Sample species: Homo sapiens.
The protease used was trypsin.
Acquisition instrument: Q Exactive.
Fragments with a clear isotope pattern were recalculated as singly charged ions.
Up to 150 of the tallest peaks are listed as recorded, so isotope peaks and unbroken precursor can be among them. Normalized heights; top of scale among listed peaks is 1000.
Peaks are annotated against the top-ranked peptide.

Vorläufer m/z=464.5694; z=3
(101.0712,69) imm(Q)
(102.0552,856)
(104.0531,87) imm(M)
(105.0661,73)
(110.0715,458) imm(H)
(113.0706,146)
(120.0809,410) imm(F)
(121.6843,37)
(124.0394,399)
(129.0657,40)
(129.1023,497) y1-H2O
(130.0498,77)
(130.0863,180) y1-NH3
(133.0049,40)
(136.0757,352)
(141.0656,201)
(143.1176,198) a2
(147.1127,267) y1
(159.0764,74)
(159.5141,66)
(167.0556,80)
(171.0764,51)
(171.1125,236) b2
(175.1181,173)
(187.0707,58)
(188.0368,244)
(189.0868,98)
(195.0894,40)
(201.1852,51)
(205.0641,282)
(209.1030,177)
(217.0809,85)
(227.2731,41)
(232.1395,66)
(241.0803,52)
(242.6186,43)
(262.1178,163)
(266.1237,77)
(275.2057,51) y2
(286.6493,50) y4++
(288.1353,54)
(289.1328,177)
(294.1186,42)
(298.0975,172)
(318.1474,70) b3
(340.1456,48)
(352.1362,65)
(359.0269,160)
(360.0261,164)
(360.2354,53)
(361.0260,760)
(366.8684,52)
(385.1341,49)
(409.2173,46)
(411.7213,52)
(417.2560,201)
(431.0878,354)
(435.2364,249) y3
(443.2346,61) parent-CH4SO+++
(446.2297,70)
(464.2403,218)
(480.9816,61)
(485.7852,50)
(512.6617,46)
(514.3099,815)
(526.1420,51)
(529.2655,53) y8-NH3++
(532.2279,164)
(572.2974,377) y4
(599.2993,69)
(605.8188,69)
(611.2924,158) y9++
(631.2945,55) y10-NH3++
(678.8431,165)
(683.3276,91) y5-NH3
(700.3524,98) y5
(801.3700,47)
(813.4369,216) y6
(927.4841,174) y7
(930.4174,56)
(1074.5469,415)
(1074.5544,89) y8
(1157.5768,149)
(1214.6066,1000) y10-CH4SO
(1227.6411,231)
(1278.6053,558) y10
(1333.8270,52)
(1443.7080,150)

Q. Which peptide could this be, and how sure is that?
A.
- LGM[Oxidation]FNIQHC[Carbamidomethyl]KK [very high, 99%]

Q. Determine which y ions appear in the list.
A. y1, y2, y3, y4, y5, y6, y7, y8, y9 and y10.